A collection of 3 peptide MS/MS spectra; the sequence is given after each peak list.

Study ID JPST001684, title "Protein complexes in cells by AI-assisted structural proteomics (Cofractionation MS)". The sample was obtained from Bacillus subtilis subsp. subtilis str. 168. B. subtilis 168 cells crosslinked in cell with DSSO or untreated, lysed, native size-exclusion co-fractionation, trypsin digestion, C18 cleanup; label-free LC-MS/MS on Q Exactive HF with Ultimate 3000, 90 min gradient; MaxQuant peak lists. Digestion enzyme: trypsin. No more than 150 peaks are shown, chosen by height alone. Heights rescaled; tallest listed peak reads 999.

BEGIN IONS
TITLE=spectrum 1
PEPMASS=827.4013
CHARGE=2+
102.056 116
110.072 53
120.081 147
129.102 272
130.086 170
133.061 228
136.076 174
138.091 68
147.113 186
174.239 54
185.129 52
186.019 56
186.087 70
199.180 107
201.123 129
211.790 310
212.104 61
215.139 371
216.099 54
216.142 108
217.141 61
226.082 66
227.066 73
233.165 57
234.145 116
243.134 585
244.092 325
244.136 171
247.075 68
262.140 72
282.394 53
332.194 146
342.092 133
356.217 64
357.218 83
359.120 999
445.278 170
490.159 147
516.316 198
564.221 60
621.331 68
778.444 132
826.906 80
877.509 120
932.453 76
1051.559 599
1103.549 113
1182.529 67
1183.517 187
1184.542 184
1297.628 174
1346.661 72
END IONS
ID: DQDMIC[+71.0371]VYVAIGQK
Chance of being right: 0.90
Protein: ATP synthase subunit alpha (atpA, P37808)
Assigned peaks: y1 (147.113), y3 (332.194), y4 (445.278), y5 (516.316), y7 (778.444), y8 (877.509), y9 (1051.559), b2 (244.092), b3 (359.120), b4 (490.159), y1-H2O (129.102), y1-NH3 (130.086), b2-H2O (226.082), b2-NH3 (227.066), b3-NH3 (342.092), a2 (216.099), int AI (185.129), int GQ (186.087), int DM (247.075), imm Y (136.076)

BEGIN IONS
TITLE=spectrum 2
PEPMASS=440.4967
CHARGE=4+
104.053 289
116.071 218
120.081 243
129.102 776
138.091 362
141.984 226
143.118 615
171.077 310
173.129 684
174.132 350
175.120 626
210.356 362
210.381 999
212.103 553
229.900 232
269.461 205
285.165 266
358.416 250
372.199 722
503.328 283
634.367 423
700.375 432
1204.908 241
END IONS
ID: RQSITNPNTIMSIKR
Chance of being right: 0.90
Calculated mass: 1757.9570 Da
Precursor mass error: +0.4 ppm
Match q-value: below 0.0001
Protein: Chaperone protein DnaK (dnaK, P17820)
Residues whose order the peaks leave open: R1-Q2, I4-N6, P7-I10, S12-K14
Assigned peaks: y1 (175.120), y4 (503.328), y5 (634.367), b2 (285.165), b3 (372.199), b6 (700.375), imm M (104.053)

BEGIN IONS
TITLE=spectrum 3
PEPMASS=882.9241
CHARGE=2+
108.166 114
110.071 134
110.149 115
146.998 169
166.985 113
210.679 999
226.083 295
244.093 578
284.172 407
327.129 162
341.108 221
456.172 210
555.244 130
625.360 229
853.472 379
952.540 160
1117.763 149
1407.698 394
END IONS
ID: ENNPNDEVVELDLHK
Chance of being right: 0.90
Calculated mass: 1763.8326 Da
Precursor mass error: +0.6 ppm
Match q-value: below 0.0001
Protein: FMN-dependent NADH:quinone oxidoreductase 1 (azoR1, O35022)
Residues whose order the peaks leave open: E1-N2, P4-E7, V9-E10, L11-L13, H14-K15
Assigned peaks: y2 (284.172), y5 (625.360), y7 (853.472), y8 (952.540), y12 (1407.698), b2 (244.093), b2-H2O (226.083), b3-NH3 (341.108), int PND (327.129), int PNDE (456.172), imm H (110.071)